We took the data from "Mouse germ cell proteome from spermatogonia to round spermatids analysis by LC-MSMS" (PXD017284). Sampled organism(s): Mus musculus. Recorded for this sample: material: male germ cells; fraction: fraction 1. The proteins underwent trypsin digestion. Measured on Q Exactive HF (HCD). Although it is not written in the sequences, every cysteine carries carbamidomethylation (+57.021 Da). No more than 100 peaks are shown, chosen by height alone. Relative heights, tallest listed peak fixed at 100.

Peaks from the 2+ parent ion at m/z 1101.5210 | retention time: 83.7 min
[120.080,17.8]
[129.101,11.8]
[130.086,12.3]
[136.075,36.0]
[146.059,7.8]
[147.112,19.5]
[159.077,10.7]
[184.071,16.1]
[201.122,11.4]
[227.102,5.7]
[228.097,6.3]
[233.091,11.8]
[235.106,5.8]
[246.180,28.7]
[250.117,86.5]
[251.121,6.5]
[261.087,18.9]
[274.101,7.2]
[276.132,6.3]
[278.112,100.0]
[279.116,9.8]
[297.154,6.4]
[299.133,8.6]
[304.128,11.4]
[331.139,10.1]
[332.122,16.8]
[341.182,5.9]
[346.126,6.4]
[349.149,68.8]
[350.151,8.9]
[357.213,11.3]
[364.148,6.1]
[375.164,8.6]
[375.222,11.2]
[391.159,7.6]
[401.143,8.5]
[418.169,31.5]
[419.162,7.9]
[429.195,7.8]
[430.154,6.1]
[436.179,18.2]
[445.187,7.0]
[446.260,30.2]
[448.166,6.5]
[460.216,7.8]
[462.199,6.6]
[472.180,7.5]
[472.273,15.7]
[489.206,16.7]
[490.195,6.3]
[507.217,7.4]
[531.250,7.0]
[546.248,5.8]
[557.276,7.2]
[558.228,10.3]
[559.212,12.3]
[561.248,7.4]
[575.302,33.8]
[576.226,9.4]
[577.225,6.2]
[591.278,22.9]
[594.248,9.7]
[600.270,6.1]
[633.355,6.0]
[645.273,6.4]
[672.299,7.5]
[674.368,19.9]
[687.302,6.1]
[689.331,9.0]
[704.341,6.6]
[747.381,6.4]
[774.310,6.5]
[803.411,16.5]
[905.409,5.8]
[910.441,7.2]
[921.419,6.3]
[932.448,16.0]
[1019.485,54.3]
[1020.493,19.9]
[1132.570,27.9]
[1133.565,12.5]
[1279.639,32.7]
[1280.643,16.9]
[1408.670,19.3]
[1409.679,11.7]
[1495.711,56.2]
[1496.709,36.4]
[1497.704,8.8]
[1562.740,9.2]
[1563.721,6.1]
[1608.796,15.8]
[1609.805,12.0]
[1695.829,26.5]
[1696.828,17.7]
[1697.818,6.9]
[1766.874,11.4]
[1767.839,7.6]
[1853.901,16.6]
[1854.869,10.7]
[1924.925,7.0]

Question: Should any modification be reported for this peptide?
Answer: No, none to report.

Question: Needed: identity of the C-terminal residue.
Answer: Lysine, symbol K.

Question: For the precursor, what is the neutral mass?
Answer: 2201.027 Da, calculated as (m/z − 1.00728) × 2.

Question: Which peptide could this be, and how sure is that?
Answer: NYASASLSEFLSEEVEAEVK
Certainty: 0.99

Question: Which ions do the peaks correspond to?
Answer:
ion	m/z
F immonium	120.08
y(1)-H2O	129.10
y(1)-NH3	130.09
Y immonium	136.08
y(1)	147.11
int AS	159.08
int SL	201.12
int YA	235.11
y(2)	246.18
a(2)	250.12
a(2)+i	251.12
b(2)-NH3	261.09
b(2)	278.11
b(2)+i	279.12
b(3)-H2O	331.14
b(3)-NH3	332.12
b(3)	349.15
b(3)+i	350.15
y(3)-H2O	357.21
int SEF	364.15
y(3)	375.22
b(4)-H2O	418.17
int EVEA	429.20
b(4)	436.18
y(4)	446.26
b(5)-H2O	489.21
b(5)-NH3	490.20
b(5)	507.22
y(5)	575.30
b(6)	594.25
y(6)	674.37
y(7)	803.41
y(8)	932.45
y(9)	1019.49
y(9)+i	1020.49
y(10)	1132.57
y(10)+i	1133.57
y(11)	1279.64
y(11)+i	1280.64
y(12)	1408.67
y(12)+i	1409.68
y(13)	1495.71
y(13)+i	1496.71
y(13)+2i	1497.70
y(14)	1608.80
y(14)+i	1609.81
y(15)	1695.83
y(15)+i	1696.83
y(15)+2i	1697.82
y(16)	1766.87
y(17)	1853.90
y(18)	1924.93

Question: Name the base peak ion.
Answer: The ion b(2) accounts for m/z 278.112: the first 2 residues (NY), charge 1+.

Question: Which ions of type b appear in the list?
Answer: b2, b3, b4, b5 and b6.

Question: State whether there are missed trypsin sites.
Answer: Zero missed sites.

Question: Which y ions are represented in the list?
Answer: y1, y2, y3, y4, y5, y6, y7, y8, y9, y10, y11, y12, y13, y14, y15, y16, y17 and y18.